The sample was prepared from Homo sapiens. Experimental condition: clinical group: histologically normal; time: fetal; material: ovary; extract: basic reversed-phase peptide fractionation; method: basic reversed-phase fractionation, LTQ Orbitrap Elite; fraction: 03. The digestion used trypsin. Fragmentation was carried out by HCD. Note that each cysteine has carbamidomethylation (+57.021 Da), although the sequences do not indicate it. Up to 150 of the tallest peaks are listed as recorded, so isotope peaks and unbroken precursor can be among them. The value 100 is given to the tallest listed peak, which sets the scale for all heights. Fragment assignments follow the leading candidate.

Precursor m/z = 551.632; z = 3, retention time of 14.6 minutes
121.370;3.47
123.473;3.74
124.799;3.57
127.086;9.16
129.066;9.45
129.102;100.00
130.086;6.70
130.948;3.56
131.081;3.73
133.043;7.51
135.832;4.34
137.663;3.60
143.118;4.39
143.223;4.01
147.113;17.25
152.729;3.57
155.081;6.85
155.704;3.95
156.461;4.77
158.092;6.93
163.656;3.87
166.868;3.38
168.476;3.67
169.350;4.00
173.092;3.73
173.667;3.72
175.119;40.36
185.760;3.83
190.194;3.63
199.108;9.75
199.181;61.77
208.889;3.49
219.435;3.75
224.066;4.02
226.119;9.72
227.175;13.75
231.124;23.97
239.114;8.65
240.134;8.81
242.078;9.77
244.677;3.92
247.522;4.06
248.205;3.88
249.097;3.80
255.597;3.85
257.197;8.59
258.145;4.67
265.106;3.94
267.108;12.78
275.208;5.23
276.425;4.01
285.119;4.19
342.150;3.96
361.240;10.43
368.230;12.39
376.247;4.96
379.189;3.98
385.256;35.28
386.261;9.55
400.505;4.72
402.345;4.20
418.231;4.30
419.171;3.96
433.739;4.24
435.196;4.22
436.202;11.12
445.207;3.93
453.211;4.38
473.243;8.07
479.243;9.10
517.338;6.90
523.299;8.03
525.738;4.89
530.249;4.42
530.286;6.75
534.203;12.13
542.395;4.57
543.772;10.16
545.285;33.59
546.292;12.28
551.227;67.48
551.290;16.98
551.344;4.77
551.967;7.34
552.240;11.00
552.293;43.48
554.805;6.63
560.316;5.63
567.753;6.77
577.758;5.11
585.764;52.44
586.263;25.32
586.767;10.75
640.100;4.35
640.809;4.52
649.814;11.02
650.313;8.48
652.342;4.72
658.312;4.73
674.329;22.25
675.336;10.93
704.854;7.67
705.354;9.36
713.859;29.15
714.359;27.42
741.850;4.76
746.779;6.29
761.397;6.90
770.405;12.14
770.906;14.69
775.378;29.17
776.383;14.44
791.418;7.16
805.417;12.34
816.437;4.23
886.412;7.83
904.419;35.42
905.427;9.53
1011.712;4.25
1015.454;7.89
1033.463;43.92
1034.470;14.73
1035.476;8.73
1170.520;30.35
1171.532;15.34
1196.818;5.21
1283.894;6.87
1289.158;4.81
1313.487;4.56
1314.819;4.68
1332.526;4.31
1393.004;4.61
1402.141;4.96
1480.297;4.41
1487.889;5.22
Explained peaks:
ion	m/z
y1 +R	175.119
y3 +PL	385.256
y4 +C	545.285
y5 +E	674.329
y6 +T	775.378
y7 +E	904.419
y8 +E	1033.463
y9 +H	1170.520
y9++	585.764
y10++ +K	649.814
y11++ +K	713.859
y12++ +L	770.405
b2 +LL	227.175
b9++	554.805
y1-NH3	158.092
y3-NH3	368.230
y6-H2O++	379.189
y7-H2O	886.412
y8-H2O	1015.454
y10-H2O++	640.809
y11-H2O++	704.854
y12-H2O++	761.397
a2	199.181
int HE-CO	239.114
int HE-H2O	249.097
int KK	257.197
int HE	267.108
int KKHE	523.299
imm. C(cam)	133.043
y3 isotope	386.261
y4 isotope	546.292
y9++ isotope	586.263
y9++ 2nd isotope	586.767
y10++ isotope	650.313
y5 isotope	675.336
y11-H2O++ isotope	705.354
y11++ isotope	714.359
y12++ isotope	770.906
y6 isotope	776.383
y7 isotope	905.427
y8 isotope	1034.470
y8 2nd isotope	1035.476
y9 isotope	1171.532
Candidate peptides: {"LLKKHEETECPLR": 0.99}
Elemental formula: C71H121N21O22S | Monoisotopic mass: 1651.8716 Da | Bonds covered: 11 of 12 | Protein: TRAF-type zinc finger domain-containing protein 1 (TRAFD1, O14545) | Protein positions: 74-86 | Taxon: Homo sapiens | Neutral mass: 1651.874 Da | Residues whose order the peaks leave open: P11-L12